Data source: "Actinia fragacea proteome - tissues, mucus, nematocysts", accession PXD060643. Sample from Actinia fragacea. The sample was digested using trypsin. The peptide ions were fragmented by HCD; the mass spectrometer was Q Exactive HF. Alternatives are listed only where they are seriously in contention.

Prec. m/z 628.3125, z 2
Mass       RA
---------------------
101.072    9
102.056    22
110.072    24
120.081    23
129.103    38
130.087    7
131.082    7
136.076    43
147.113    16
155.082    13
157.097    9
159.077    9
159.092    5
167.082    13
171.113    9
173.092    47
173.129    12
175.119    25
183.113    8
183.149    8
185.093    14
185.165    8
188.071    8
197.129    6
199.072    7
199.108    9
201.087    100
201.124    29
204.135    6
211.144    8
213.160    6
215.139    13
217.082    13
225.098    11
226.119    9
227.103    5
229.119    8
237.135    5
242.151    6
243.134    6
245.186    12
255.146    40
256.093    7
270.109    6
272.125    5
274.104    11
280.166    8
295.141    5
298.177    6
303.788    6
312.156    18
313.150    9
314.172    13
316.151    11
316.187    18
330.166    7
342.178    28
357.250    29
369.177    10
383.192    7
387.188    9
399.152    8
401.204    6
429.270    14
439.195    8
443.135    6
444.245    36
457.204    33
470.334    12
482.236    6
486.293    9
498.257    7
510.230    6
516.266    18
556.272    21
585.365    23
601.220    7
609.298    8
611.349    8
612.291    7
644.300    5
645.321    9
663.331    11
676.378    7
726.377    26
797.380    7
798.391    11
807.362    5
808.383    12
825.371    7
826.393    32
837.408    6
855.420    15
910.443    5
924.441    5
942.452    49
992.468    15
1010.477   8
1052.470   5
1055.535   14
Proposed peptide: AEISEVAVDSHV (confidence 0.99)
Modifications: none; Elemental formula: C53H86N14O21; Calculated monoisotopic mass: 1254.6092 Da; Error: +1.0 ppm; Bonds covered: 8 of 11; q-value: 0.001; Protein match: Tyrosine-protein kinase receptor (LOC116295015, A0A6P8HTK6); Precursor neutral mass: 1254.610 Da; Specificity: one end was not made by the enzyme
Fragment ions: 255.146: y2, 342.178: y3, 457.204: y4, 556.272: y5, 726.377: y7, 855.420: y8, 942.452: y9, 1055.535: y10, 201.087: b2, 314.172: b3, 401.204: b4, 237.135: y2-H2O, 439.195: y4-H2O, 609.298: y6-H2O, 837.408: y8-H2O, 924.441: y9-H2O, 383.192: b4-H2O, 173.092: a2, 312.156: int. EIS-H2O, 316.151: int. SEV, 330.166: int. EIS, 387.188: int. SEVA, 102.056: imm E, 110.072: imm H